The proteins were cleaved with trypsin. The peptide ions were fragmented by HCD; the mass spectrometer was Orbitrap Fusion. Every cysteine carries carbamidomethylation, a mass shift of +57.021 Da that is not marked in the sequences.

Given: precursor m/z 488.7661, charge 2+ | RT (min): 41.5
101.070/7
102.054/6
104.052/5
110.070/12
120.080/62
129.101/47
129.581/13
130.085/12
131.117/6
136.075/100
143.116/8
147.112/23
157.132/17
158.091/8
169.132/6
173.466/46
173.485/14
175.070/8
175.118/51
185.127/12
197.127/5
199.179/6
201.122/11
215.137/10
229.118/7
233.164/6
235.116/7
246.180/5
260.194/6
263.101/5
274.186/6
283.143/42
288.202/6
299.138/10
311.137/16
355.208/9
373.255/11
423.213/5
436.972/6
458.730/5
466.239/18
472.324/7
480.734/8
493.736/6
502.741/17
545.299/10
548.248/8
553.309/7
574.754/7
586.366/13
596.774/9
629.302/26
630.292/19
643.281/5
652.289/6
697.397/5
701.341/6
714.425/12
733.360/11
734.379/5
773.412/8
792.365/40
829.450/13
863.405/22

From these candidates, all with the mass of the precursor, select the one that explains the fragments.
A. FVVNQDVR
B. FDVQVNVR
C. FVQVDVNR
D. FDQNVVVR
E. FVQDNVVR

D, sequence FDQNVVVR.

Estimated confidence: 99%
Fragment assignments: 120.080 = F immonium, 175.118 = y1, 829.450 = y7, 586.366 = y5, 714.425 = y6, 373.255 = y3, 158.091 = y1-NH3, 472.324 = y4, 101.070 = Q immonium, 274.186 = y2, 263.101 = b2, 697.397 = y6-NH3